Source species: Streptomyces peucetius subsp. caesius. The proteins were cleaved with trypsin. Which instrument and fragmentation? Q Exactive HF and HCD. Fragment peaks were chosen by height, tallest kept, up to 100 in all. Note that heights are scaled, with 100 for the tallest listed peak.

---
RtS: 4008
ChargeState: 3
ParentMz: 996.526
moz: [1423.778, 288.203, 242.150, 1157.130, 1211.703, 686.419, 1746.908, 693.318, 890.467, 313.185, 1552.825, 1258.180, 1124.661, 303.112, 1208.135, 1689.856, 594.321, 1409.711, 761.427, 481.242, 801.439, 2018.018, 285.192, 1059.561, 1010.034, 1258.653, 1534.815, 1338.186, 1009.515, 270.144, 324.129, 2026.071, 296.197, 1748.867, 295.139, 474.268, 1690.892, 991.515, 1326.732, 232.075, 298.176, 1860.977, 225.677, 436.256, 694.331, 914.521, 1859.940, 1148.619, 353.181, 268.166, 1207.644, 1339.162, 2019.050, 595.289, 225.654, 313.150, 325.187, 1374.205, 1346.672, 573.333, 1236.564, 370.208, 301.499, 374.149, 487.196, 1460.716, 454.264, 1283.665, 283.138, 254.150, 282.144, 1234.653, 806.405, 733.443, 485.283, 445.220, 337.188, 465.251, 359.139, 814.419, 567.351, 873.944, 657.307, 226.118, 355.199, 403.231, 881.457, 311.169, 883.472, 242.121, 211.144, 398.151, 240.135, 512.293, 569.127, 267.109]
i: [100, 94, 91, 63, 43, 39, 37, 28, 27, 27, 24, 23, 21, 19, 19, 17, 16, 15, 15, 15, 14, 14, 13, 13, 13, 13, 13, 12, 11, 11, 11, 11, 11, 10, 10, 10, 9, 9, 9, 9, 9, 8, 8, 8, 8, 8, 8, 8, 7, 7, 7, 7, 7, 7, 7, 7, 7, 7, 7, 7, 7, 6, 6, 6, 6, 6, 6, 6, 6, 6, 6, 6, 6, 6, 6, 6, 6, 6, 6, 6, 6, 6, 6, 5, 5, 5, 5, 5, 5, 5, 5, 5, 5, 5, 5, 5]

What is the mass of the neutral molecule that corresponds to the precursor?
Neutral mass = 3 × (m/z − 1.00728) = 2986.556 Da.

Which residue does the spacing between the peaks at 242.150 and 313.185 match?
The distance between the peaks is 71.035, which fits the residue mass of alanine (A), 71.037.

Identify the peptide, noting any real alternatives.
{"AVAAC[Carbamidomethyl]TTPVVSAIGHEPDSPLLDLVADLR": "99%"}

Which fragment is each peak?
1423.778 y13, 288.203 y2, 242.150 b3, 1157.130 y22++, 1211.703 y11, 686.419 y6, 1746.908 y16, 313.185 b4, 1552.825 y14, 1258.180 y24++, 1124.661 y10, 303.112 int AAC[Carbamidomethyl], 1208.135 b24++, 1689.856 y15, 801.439 y7, 2018.018 y19, 285.192 a4, 1534.815 y14-H2O, 1338.186 y25++, 1009.515 y19++, 324.129 int GHE, 296.197 int PVV, 474.268 y4, 1326.732 y12, 232.075 int AC[Carbamidomethyl], 298.176 int TPV, 914.521 y8, 1148.619 y22-NH3++, 1207.644 y23++, 573.333 y5, 454.264 int PVVSA, 567.351 int PVVSAI, 873.944 y16++, 657.307 b7-H2O, 403.231 y3, 211.144 int PL, 267.109 int HE

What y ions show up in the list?
y2, y3, y4, y5, y6, y7, y8, y10, y11, y12, y13, y14, y15, y16, y19, y22, y23, y24 and y25.